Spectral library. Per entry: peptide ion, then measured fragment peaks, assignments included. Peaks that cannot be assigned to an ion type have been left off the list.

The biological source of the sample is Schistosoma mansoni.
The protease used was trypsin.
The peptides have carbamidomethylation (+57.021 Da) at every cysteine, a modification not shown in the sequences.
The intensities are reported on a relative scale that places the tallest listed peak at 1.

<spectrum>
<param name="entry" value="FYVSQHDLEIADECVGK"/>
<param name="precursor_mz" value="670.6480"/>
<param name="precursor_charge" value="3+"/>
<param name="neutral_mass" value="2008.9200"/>
<mz>147.113 204.135 283.144 303.204 311.139 463.233 592.276 707.304 778.341 877.385 891.425 1020.464 1119.510 1133.554 1248.584 1385.629</mz>
<intensity>0.11 0.23 1.00 0.12 0.27 0.21 0.26 0.38 0.60 0.11 0.31 0.20 0.37 0.23 0.24 0.15</intensity>
<annotation>"y1" "y2" "a2" "y3" "b2" "y4" "y5" "y6" "y7" "b7" "y8" "y9" "b9" "y10" "y11" "y12"</annotation>
</spectrum>
Confidence: firm, 99%

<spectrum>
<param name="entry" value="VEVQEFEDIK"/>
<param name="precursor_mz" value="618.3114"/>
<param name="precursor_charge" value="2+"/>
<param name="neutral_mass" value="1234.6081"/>
<mz>86.095 101.071 102.055 120.081 129.102 130.086 147.113 201.123 211.108 228.134 229.118 258.109 260.197 277.118 339.166 357.177 375.223 392.145 504.270 521.188 651.336 762.365 780.378 890.425 891.412 908.436 1007.503 1136.550</mz>
<intensity>0.19 0.09 0.15 0.18 0.16 0.12 0.22 0.88 0.10 0.17 1.00 0.07 0.36 0.05 0.05 0.10 0.13 0.20 0.12 0.10 0.36 0.09 0.44 0.07 0.42 0.31 0.55 0.18</intensity>
<annotation>"immonium L/I" "immonium Q" "immonium E" "immonium F" "y1-H2O" "y1-NH3" "y1" "a2" "b2-H2O" "VQ internal" "b2" "QE internal" "y2" "EF internal" "EVQ-H2O internal" "EVQ internal" "y3" "FED internal" "y4" "EFED internal" "y5" "y6-H2O" "y6" "y7-H2O" "y7-NH3" "y7" "y8" "y9"</annotation>
</spectrum>
Confidence: firm, 99%

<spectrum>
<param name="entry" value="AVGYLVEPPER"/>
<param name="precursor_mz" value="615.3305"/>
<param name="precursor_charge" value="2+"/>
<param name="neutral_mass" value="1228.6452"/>
<mz>86.097 102.056 136.076 143.118 171.113 175.119 193.097 201.123 221.092 228.135 229.119 334.176 481.242 498.268 627.310 726.379 839.463 1059.554</mz>
<intensity>0.49 0.05 0.24 0.30 0.11 0.18 0.13 0.10 0.05 0.12 0.04 0.06 0.09 1.00 0.21 0.52 0.45 0.42</intensity>
<annotation>"immonium L/I" "immonium E" "immonium Y" "a2" "b2" "y1" "GY-CO internal" "VE-CO internal" "GY internal" "b3" "VE internal" "GYL internal" "y4-NH3" "y4" "y5" "y6" "y7" "y9"</annotation>
</spectrum>
Confidence: firm, 99%